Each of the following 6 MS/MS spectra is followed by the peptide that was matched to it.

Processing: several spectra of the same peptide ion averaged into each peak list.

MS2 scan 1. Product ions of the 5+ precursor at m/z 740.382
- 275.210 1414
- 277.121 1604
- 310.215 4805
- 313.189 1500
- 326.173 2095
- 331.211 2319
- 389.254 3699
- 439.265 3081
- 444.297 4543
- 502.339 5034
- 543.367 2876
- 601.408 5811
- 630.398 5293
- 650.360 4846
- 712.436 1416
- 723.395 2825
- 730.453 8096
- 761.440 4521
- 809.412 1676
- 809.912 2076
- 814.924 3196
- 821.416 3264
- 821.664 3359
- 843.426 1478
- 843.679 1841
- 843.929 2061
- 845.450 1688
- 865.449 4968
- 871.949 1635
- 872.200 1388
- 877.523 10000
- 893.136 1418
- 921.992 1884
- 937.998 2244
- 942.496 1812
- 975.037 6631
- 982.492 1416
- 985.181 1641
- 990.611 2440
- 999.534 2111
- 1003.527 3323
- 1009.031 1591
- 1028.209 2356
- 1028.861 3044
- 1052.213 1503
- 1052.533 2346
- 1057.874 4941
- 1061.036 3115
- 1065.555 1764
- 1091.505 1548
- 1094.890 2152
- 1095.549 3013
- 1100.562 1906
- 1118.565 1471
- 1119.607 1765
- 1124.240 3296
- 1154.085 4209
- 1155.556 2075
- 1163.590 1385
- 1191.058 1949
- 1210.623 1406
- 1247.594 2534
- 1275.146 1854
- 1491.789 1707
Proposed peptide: LTLAQSMYLKEIWDYLTHDEQELFEVINKK
Conf.: high, 99%
Modifications: none; Residues the ladder does not order: L1-L3, Y8-L9, D19-E22
Annotated peaks:
- 275.210 1414 <y2>
- 277.121 1604 <internal-FE>
- 310.215 4805 <b3-H2O>
- 313.189 1500 <internal-LAQ>
- 326.173 2095 <?>
- 331.211 2319 <?>
- 389.254 3699 <y3>
- 439.265 3081 <y7^2+>
- 444.297 4543 <?>
- 502.339 5034 <y4>
- 543.367 2876 <?>
- 601.408 5811 <y5>
- 630.398 5293 <?>
- 650.360 4846 <?>
- 712.436 1416 <y6-H2O>
- 723.395 2825 <?>
- 730.453 8096 <y6>
- 761.440 4521 <?>
- 809.412 1676 <?>
- 809.912 2076 <?>
- 814.924 3196 <y13^2+>
- 821.416 3264 <?>
- 821.664 3359 <?>
- 843.426 1478 <?>
- 843.679 1841 <?>
- 843.929 2061 <?>
- 845.450 1688 <?>
- 865.449 4968 <y14^2+>
- 871.949 1635 <?>
- 872.200 1388 <?>
- 877.523 10000 <y7>
- 893.136 1418 <y21^3+>
- 921.992 1884 <y15^2+>
- 937.998 2244 <?>
- 942.496 1812 <?>
- 975.037 6631 <?>
- 982.492 1416 <?>
- 985.181 1641 <y23^3+>
- 990.611 2440 <y8>
- 999.534 2111 <?>
- 1003.527 3323 <y16^2+>
- 1009.031 1591 <?>
- 1028.209 2356 <?>
- 1028.861 3044 <y24^3+>
- 1052.213 1503 <?>
- 1052.533 2346 <y17-NH3^2+>
- 1057.874 4941 <y25^3+>
- 1061.036 3115 <y17^2+>
- 1065.555 1764 <?>
- 1091.505 1548 <?>
- 1094.890 2152 <?>
- 1095.549 3013 <?>
- 1100.562 1906 <y26^3+>
- 1118.565 1471 <?>
- 1119.607 1765 <?>
- 1124.240 3296 <y27^3+>
- 1154.085 4209 <y18^2+>
- 1155.556 2075 <?>
- 1163.590 1385 <?>
- 1191.058 1949 <?>
- 1210.623 1406 <y19^2+>
- 1247.594 2534 <?>
- 1275.146 1854 <y20^2+>
- 1491.789 1707 <y12>

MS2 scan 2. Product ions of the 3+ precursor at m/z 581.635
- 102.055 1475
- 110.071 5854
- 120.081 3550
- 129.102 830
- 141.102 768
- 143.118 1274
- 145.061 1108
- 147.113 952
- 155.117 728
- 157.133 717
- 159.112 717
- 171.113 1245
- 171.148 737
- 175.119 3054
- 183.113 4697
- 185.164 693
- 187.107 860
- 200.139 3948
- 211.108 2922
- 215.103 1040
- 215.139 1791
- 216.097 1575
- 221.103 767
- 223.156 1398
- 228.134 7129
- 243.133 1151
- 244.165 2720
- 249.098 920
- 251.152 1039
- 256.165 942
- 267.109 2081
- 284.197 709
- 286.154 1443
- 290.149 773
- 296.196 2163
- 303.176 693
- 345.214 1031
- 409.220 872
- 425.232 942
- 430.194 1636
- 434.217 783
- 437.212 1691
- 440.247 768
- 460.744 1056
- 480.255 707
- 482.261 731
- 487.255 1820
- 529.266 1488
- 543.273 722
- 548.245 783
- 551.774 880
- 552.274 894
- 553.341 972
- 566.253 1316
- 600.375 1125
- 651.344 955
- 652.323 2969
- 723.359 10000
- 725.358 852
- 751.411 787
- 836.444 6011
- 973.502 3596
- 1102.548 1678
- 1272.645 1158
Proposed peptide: LN[Deamidated]LEGLEHIAAFMQR
Conf.: high, 99%
Modifications: deamidation on N2; Source protein: Glutathione S-transferase GstA (gstA, P0A9D2); Residues the ladder does not order: L1-E4, G5-L6, A11-F12
Annotated peaks:
- 102.055 1475 <imm(E)>
- 110.071 5854 <imm(H)>
- 120.081 3550 <imm(F)>
- 129.102 830 <?>
- 141.102 768 <?>
- 143.118 1274 <internal-GL-CO>
- 145.061 1108 <?>
- 147.113 952 <?>
- 155.117 728 <?>
- 157.133 717 <?>
- 159.112 717 <?>
- 171.113 1245 <internal-GL>
- 171.148 737 <?>
- 175.119 3054 <y1>
- 183.113 4697 <?>
- 185.164 693 <?>
- 187.107 860 <?>
- 200.139 3948 <?>
- 211.108 2922 <b2-H2O>
- 215.103 1040 <?>
- 215.139 1791 <internal-LE-CO>
- 216.097 1575 <?>
- 221.103 767 <?>
- 223.156 1398 <internal-HI-CO>
- 228.134 7129 <?>
- 243.133 1151 <internal-LE>
- 244.165 2720 <?>
- 249.098 920 <internal-EH-H2O>
- 251.152 1039 <internal-HI>
- 256.165 942 <internal-IAA>
- 267.109 2081 <internal-EH>
- 284.197 709 <?>
- 286.154 1443 <y2-NH3>
- 290.149 773 <internal-AAF>
- 296.196 2163 <?>
- 303.176 693 <y2>
- 345.214 1031 <?>
- 409.220 872 <?>
- 425.232 942 <?>
- 430.194 1636 <?>
- 434.217 783 <y3>
- 437.212 1691 <internal-GLEH>
- 440.247 768 <?>
- 460.744 1056 <?>
- 480.255 707 <?>
- 482.261 731 <?>
- 487.255 1820 <y8^2+>
- 529.266 1488 <?>
- 543.273 722 <?>
- 548.245 783 <?>
- 551.774 880 <y9^2+>
- 552.274 894 <y9^2+ isotope>
- 553.341 972 <?>
- 566.253 1316 <?>
- 600.375 1125 <?>
- 651.344 955 <?>
- 652.323 2969 <y5>
- 723.359 10000 <y6>
- 725.358 852 <?>
- 751.411 787 <?>
- 836.444 6011 <y7>
- 973.502 3596 <y8>
- 1102.548 1678 <y9>
- 1272.645 1158 <y11>

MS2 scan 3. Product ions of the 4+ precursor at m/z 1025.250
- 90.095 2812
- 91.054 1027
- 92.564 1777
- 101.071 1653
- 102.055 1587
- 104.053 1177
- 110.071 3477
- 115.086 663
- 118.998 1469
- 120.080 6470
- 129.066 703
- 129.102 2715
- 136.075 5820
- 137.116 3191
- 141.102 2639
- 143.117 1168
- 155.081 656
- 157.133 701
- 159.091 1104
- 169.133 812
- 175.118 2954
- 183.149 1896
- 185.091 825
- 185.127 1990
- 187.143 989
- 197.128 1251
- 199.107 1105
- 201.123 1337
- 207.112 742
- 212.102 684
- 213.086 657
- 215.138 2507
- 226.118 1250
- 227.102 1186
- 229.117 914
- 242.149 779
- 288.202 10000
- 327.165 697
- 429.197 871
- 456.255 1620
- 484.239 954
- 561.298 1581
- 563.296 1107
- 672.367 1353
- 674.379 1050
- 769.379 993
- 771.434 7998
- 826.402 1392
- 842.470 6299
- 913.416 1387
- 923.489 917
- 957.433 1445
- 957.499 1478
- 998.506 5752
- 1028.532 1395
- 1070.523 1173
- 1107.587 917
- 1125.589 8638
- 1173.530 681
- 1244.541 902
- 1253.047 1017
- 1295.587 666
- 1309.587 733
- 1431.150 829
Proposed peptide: LRGEPSEGMLCSFSELGISDDHSGIIELPADAPIGTDIR
Conf.: fairly high, 90%
Modifications: none; Source protein: Phenylalanine--tRNA ligase beta subunit (pheT, P07395); Residues the ladder does not order: L1-E4, P5-E7, S12-G24, I26-L28, G35-D37
Annotated peaks:
- 90.095 2812 <?>
- 91.054 1027 <?>
- 92.564 1777 <?>
- 101.071 1653 <?>
- 102.055 1587 <imm(E)>
- 104.053 1177 <imm(M)>
- 110.071 3477 <imm(H)>
- 115.086 663 <?>
- 118.998 1469 <?>
- 120.080 6470 <imm(F)>
- 129.066 703 <?>
- 129.102 2715 <?>
- 136.075 5820 <?>
- 137.116 3191 <?>
- 141.102 2639 <?>
- 143.117 1168 <?>
- 155.081 656 <?>
- 157.133 701 <?>
- 159.091 1104 <?>
- 169.133 812 <?>
- 175.118 2954 <y1>
- 183.149 1896 <?>
- 185.091 825 <internal-PS>
- 185.127 1990 <?>
- 187.143 989 <?>
- 197.128 1251 <?>
- 199.107 1105 <internal-EP-CO>
- 201.123 1337 <internal-IS>
- 207.112 742 <?>
- 212.102 684 <?>
- 213.086 657 <?>
- 215.138 2507 <?>
- 226.118 1250 <?>
- 227.102 1186 <internal-EP>
- 229.117 914 <internal-DI>
- 242.149 779 <?>
- 288.202 10000 <y2>
- 327.165 697 <?>
- 429.197 871 <?>
- 456.255 1620 <b4>
- 484.239 954 <internal-PIGTD>
- 561.298 1581 <y5>
- 563.296 1107 <y11^2+>
- 672.367 1353 <?>
- 674.379 1050 <y6>
- 769.379 993 <b7>
- 771.434 7998 <y7>
- 826.402 1392 <b8>
- 842.470 6299 <y8>
- 913.416 1387 <?>
- 923.489 917 <?>
- 957.433 1445 <b9>
- 957.499 1478 <y9>
- 998.506 5752 <?>
- 1028.532 1395 <y10>
- 1070.523 1173 <b10>
- 1107.587 917 <?>
- 1125.589 8638 <y11>
- 1173.530 681 <b11>
- 1244.541 902 <b24-NH3^2+>
- 1253.047 1017 <b24^2+>
- 1295.587 666 <?>
- 1309.587 733 <b25^2+>
- 1431.150 829 <?>

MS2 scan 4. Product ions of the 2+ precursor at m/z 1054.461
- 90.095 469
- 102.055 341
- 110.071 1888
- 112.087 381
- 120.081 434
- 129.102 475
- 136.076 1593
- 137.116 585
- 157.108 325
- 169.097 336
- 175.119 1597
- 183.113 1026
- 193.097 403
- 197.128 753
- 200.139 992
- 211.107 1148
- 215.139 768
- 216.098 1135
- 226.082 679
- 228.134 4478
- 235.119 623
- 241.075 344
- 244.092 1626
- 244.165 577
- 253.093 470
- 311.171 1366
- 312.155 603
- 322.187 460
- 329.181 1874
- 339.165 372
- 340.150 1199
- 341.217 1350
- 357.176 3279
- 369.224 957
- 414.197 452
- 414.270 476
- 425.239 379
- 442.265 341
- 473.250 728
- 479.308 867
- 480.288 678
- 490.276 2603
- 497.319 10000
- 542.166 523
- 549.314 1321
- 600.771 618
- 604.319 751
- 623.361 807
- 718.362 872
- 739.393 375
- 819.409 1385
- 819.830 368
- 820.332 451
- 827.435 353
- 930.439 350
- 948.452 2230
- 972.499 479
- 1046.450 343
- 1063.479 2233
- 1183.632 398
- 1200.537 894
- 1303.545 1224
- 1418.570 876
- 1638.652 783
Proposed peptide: LNELGYDCHDETNNPAFR
Conf.: high, 99%
Modifications: none; Source protein: L-threonine dehydratase biosynthetic IlvA (ilvA, P04968); Residues the ladder does not order: L1-N2, G5-Y6, P15-A16
Annotated peaks:
- 90.095 469 <?>
- 102.055 341 <imm(E)>
- 110.071 1888 <imm(H)>
- 112.087 381 <imm(R-NH3)>
- 120.081 434 <imm(F)>
- 129.102 475 <?>
- 136.076 1593 <imm(Y)>
- 137.116 585 <?>
- 157.108 325 <y1-H2O>
- 169.097 336 <internal-PA>
- 175.119 1597 <y1>
- 183.113 1026 <?>
- 193.097 403 <?>
- 197.128 753 <?>
- 200.139 992 <a2>
- 211.107 1148 <b2-NH3>
- 215.139 768 <?>
- 216.098 1135 <internal-TN>
- 226.082 679 <internal-NE-H2O>
- 228.134 4478 <b2>
- 235.119 623 <?>
- 241.075 344 <internal-CH>
- 244.092 1626 <internal-NE>
- 244.165 577 <?>
- 253.093 470 <internal-HD>
- 311.171 1366 <?>
- 312.155 603 <?>
- 322.187 460 <y2>
- 329.181 1874 <a3>
- 339.165 372 <b3-H2O>
- 340.150 1199 <b3-NH3>
- 341.217 1350 <?>
- 357.176 3279 <b3>
- 369.224 957 <?>
- 414.197 452 <internal-NELG>
- 414.270 476 <?>
- 425.239 379 <?>
- 442.265 341 <?>
- 473.250 728 <y4-NH3>
- 479.308 867 <?>
- 480.288 678 <?>
- 490.276 2603 <y4>
- 497.319 10000 <?>
- 542.166 523 <?>
- 549.314 1321 <?>
- 600.771 618 <y10^2+>
- 604.319 751 <y5>
- 623.361 807 <?>
- 718.362 872 <y6>
- 739.393 375 <?>
- 819.409 1385 <y7>
- 819.830 368 <y14^2+>
- 820.332 451 <y14^2+ isotope>
- 827.435 353 <?>
- 930.439 350 <y8-H2O>
- 948.452 2230 <y8>
- 972.499 479 <?>
- 1046.450 343 <y9-NH3>
- 1063.479 2233 <y9>
- 1183.632 398 <?>
- 1200.537 894 <y10>
- 1303.545 1224 <y11>
- 1418.570 876 <y12>
- 1638.652 783 <y14>

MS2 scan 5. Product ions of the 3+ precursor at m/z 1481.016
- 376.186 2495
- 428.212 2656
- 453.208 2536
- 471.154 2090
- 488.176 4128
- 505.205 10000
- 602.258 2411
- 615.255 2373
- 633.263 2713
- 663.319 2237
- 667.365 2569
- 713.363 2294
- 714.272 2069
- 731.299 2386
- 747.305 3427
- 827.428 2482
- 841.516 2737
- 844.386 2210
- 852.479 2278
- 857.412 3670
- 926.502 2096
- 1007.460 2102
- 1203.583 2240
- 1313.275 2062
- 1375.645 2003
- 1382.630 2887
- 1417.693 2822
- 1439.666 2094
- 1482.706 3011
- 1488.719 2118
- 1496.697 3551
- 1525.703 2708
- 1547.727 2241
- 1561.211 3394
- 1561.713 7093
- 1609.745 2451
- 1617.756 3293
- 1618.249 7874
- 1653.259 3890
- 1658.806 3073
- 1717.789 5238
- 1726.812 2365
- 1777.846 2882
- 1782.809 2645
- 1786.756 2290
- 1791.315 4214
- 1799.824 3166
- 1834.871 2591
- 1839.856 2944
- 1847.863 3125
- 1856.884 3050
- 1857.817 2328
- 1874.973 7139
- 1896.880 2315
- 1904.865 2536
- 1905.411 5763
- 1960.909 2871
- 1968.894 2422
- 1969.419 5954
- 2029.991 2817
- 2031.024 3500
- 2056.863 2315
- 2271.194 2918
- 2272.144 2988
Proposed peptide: LMNNEEISEEAQHEMAAEAGINPVRIDEIAEFLNQWGNE
Conf.: fairly high, 90%
Modifications: none; Source protein: Uncharacterized protein YmjA (ymjA, P0ACV8); Residues the ladder does not order: L1-E5, S8-E18, A19-N22, P23-R25, I26-D27, W36-E39
Annotated peaks:
- 376.186 2495 <?>
- 428.212 2656 <?>
- 453.208 2536 <?>
- 471.154 2090 <?>
- 488.176 4128 <y4-NH3>
- 505.205 10000 <y4>
- 602.258 2411 <b5>
- 615.255 2373 <y5-H2O>
- 633.263 2713 <y5>
- 663.319 2237 <?>
- 667.365 2569 <?>
- 713.363 2294 <?>
- 714.272 2069 <b6-NH3>
- 731.299 2386 <b6>
- 747.305 3427 <y6>
- 827.428 2482 <?>
- 841.516 2737 <?>
- 844.386 2210 <b7>
- 852.479 2278 <?>
- 857.412 3670 <?>
- 926.502 2096 <?>
- 1007.460 2102 <y8>
- 1203.583 2240 <?>
- 1313.275 2062 <?>
- 1375.645 2003 <?>
- 1382.630 2887 <b25^2+>
- 1417.693 2822 <?>
- 1439.666 2094 <?>
- 1482.706 3011 <?>
- 1488.719 2118 <?>
- 1496.697 3551 <b27^2+>
- 1525.703 2708 <?>
- 1547.727 2241 <?>
- 1561.211 3394 <b28^2+>
- 1561.713 7093 <b28^2+ isotope>
- 1609.745 2451 <?>
- 1617.756 3293 <b29^2+>
- 1618.249 7874 <y29-NH3^2+>
- 1653.259 3890 <b30^2+>
- 1658.806 3073 <?>
- 1717.789 5238 <b31^2+>
- 1726.812 2365 <?>
- 1777.846 2882 <?>
- 1782.809 2645 <b32-NH3^2+>
- 1786.756 2290 <?>
- 1791.315 4214 <b32^2+>
- 1799.824 3166 <?>
- 1834.871 2591 <?>
- 1839.856 2944 <?>
- 1847.863 3125 <b33^2+>
- 1856.884 3050 <?>
- 1857.817 2328 <?>
- 1874.973 7139 <?>
- 1896.880 2315 <?>
- 1904.865 2536 <b34^2+>
- 1905.411 5763 <?>
- 1960.909 2871 <?>
- 1968.894 2422 <b35^2+>
- 1969.419 5954 <b35^2+ isotope>
- 2029.991 2817 <y17>
- 2031.024 3500 <y17 isotope>
- 2056.863 2315 <b18>
- 2271.194 2918 <?>
- 2272.144 2988 <?>

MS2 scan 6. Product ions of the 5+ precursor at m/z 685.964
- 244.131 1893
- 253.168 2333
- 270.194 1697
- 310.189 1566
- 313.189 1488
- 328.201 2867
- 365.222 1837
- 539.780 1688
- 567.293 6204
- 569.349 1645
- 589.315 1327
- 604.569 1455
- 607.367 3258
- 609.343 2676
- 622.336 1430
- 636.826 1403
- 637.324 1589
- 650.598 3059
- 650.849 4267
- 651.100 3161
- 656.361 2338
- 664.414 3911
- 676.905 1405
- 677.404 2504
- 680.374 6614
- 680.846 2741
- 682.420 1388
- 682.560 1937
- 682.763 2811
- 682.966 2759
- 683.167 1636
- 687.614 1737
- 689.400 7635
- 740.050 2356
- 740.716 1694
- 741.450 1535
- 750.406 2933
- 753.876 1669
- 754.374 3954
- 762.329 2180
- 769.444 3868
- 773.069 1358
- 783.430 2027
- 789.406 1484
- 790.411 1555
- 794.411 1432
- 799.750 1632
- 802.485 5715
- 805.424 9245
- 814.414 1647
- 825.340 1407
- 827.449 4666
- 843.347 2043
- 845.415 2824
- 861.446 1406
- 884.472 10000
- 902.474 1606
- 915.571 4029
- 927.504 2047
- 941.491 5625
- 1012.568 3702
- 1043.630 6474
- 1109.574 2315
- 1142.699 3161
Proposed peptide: LRPMTGLDKPVAAFLDRHTEVHNFIYQTR
Conf.: fairly high, 90%
Modifications: none; Source protein: RNase adapter protein RapZ (rapZ, P0A894); Residues the ladder does not order: L1-R2, P3-G6, A12-E20, Y26-R29
Annotated peaks:
- 244.131 1893 <?>
- 253.168 2333 <b2-NH3>
- 270.194 1697 <b2>
- 310.189 1566 <?>
- 313.189 1488 <?>
- 328.201 2867 <?>
- 365.222 1837 <?>
- 539.780 1688 <y8^2+>
- 567.293 6204 <y4>
- 569.349 1645 <?>
- 589.315 1327 <y9^2+>
- 604.569 1455 <?>
- 607.367 3258 <?>
- 609.343 2676 <?>
- 622.336 1430 <?>
- 636.826 1403 <?>
- 637.324 1589 <?>
- 650.598 3059 <?>
- 650.849 4267 <?>
- 651.100 3161 <?>
- 656.361 2338 <b6>
- 664.414 3911 <?>
- 676.905 1405 <?>
- 677.404 2504 <?>
- 680.374 6614 <y5>
- 680.846 2741 <?>
- 682.420 1388 <?>
- 682.560 1937 <prec-NH3^5+>
- 682.763 2811 <prec-NH3^5+ isotope>
- 682.966 2759 <prec-NH3^5+ 2nd isotope>
- 683.167 1636 <prec-NH3^5+ 3rd isotope>
- 687.614 1737 <?>
- 689.400 7635 <?>
- 740.050 2356 <y18^3+>
- 740.716 1694 <?>
- 741.450 1535 <a7>
- 750.406 2933 <b20^3+>
- 753.876 1669 <?>
- 754.374 3954 <?>
- 762.329 2180 <?>
- 769.444 3868 <b7>
- 773.069 1358 <y19^3+>
- 783.430 2027 <b21^3+>
- 789.406 1484 <?>
- 790.411 1555 <?>
- 794.411 1432 <?>
- 799.750 1632 <?>
- 802.485 5715 <?>
- 805.424 9245 <y20^3+>
- 814.414 1647 <?>
- 825.340 1407 <?>
- 827.449 4666 <y6>
- 843.347 2043 <?>
- 845.415 2824 <?>
- 861.446 1406 <?>
- 884.472 10000 <b8>
- 902.474 1606 <?>
- 915.571 4029 <?>
- 927.504 2047 <?>
- 941.491 5625 <y7>
- 1012.568 3702 <b9>
- 1043.630 6474 <?>
- 1109.574 2315 <y18^2+>
- 1142.699 3161 <?>

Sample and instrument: Source organism: Escherichia coli. Fragmentation used: HCD.